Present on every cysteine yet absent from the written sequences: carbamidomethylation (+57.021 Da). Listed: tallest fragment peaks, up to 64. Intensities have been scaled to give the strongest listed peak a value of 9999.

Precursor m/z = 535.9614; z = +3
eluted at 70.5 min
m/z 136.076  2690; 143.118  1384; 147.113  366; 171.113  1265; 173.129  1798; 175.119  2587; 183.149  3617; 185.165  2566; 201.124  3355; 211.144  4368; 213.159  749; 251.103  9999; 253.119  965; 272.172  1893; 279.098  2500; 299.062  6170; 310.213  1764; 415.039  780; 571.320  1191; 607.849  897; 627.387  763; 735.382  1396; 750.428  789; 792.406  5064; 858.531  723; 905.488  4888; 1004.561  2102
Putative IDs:
1. DYLPLVLGPTAM(diox)RK - 85%
Share of listed intensity explained: 68%; Backbone bonds with an ion: 7 of 13; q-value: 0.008; Observed mass: 1604.862 Da
Peak assignments:
ion	m/z
y1	147.113
y6	735.382
y7	792.406
y8	905.488
y9	1004.561
y11²⁺	607.849
b2	279.098
a2	251.103
int. LG-CO	143.118
int. LG	171.113
int. LP-CO	183.149
int. LV-CO	185.165
int. LP	211.144
int. LV	213.159
int. PLV	310.213
Imm-Y	136.076

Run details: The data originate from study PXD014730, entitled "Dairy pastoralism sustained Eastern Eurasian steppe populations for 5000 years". Conditions of this sample: organism: Homo sapiens (ancient); material: dental calculus; extract: demineralized, SP3 protein extraction. Protease used: trypsin. The instrument in this experiment was Q Exactive.